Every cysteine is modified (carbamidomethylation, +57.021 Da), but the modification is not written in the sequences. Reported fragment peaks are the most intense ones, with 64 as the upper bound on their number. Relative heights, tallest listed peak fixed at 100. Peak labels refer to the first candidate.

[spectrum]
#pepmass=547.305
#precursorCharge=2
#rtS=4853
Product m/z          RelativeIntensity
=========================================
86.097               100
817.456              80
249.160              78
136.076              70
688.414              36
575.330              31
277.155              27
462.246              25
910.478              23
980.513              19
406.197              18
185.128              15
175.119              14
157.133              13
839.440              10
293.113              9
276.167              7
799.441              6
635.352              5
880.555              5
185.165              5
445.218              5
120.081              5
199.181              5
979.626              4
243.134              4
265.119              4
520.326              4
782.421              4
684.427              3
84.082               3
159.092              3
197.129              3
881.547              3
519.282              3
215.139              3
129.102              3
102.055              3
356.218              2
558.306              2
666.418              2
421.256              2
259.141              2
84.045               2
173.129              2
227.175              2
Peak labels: 175.119 (y1), 276.167 (y2), 462.246 (y3), 575.330 (y4), 688.414 (y5), 817.456 (y6), 980.513 (y7), 277.155 (b2), 406.197 (b3), 519.282 (b4), 445.218 (y3-NH3), 558.306 (y4-NH3), 799.441 (y6-H2O), 259.141 (b2-H2O), 249.160 (a2), 199.181 (LI-CO internal), 215.139 (EL-CO internal), 227.175 (LI internal), 243.134 (EL internal), 265.119 (YE-CO internal), 293.113 (YE internal), 356.218 (ELI internal), 84.045 (imm E-H2O), 86.097 (imm L/I), 102.055 (imm E), 136.076 (imm Y), 159.092 (imm W)
What it could be:
#1 LYELIWTR	almost certain, 99%
Modified residues: none
Molecular formula: C53H80N12O13
Calculated monoisotopic mass: 1092.5968 Da
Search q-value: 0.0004
Measured neutral mass: 1092.595 Da
Residues whose order the peaks leave open: none
Another precursor seems to contribute: IAAGFDVFVR, charge 2, m/z 547.80; its peaks: 185.128 (b2), 421.256 (y3), 520.326 (y4), 635.352 (y5), 782.421 (y6), 839.440 (y7), 910.478 (y8)

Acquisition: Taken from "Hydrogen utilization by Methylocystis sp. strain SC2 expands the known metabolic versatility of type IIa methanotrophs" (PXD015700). Source species: Methylocystis hydrogenophila. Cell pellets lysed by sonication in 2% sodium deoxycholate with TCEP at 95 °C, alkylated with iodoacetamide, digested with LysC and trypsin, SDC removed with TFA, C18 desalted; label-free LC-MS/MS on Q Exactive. The sample: strain: SC2; material: cells. The peptides come from proteins digested with trypsin. Source instrument: Q Exactive.